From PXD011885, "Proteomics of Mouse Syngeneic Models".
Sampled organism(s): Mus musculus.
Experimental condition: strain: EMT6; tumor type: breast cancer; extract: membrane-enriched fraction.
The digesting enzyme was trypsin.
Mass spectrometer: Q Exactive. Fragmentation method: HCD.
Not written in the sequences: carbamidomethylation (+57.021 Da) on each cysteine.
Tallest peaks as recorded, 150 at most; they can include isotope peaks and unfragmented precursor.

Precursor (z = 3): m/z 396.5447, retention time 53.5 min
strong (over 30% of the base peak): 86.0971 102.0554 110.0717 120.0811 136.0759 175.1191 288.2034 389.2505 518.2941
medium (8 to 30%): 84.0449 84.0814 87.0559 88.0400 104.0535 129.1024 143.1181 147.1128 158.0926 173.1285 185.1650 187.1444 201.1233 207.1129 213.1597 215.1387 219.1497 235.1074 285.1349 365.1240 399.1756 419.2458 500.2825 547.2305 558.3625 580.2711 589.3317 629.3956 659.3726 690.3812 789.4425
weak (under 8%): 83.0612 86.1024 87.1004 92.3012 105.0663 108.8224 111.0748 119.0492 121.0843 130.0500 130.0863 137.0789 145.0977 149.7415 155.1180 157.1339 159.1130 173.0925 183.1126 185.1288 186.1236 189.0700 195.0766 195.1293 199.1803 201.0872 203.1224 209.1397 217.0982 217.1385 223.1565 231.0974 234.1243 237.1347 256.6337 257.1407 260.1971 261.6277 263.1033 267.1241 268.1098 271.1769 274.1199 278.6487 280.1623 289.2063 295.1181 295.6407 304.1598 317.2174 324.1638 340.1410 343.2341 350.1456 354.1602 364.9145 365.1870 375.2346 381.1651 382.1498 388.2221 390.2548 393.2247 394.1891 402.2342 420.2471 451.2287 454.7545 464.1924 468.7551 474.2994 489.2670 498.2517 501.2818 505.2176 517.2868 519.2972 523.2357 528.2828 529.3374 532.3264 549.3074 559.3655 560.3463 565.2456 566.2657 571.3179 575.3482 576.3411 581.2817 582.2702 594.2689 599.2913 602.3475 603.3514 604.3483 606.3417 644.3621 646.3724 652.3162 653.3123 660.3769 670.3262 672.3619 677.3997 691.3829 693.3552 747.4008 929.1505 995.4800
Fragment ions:
175.1191 → y1 +R
288.2034 → y2 +L
389.2505 → y3 +T
195.1293 → y3++
518.2941 → y4 +E
589.3317 → y5 +A
690.3812 → y6 +T
789.4425 → y7 +V
399.1756 → b3 +NFH
498.2517 → b4 +V
599.2913 → b5 +T
670.3262 → b6 +A
158.0926 → y1-NH3
271.1769 → y2-NH3
186.1236 → y3-H2O++
500.2825 → y4-H2O
571.3179 → y5-H2O
672.3619 → y6-H2O
454.7545 → y8-H2O++
528.2828 → y9-H2O++
381.1651 → b3-H2O
382.1498 → b3-NH3
581.2817 → b5-H2O
582.2702 → b5-NH3
652.3162 → b6-H2O
87.0559 → a1
234.1243 → a2
145.0977 → internal TA-CO
173.0925 → internal TA
173.1285 → internal VT-CO
183.1126 → internal VT-H2O
187.1444 → internal TL-CO
201.0872 → internal AE
201.1233 → internal VT
209.1397 → internal HV-CO
215.1387 → internal TL
231.0974 → internal ET
237.1347 → internal HV
257.1407 → internal FH-CO
285.1349 → internal FH
84.0449 → imm. E-H2O
86.0971 → imm. L/I
102.0554 → imm. E
110.0717 → imm. H
120.0811 → imm. F
87.1004 → imm. L/I iso1
111.0748 → imm. H iso1
121.0843 → imm. F iso1
289.2063 → y2 iso1
390.2548 → y3 iso1
501.2818 → y4-H2O iso1
519.2972 → y4 iso1
691.3829 → y6 iso1
Top candidate: NFHVTAETLR
Est. probability: 99%
Formula: C52H82N16O16 | Precursor error: +2.4 ppm | Matched intensity: 55% | Bonds covered: 7 of 9 | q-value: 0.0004 | Precursor neutral mass: 1186.612 Da | Cleavage: one end was not made by the enzyme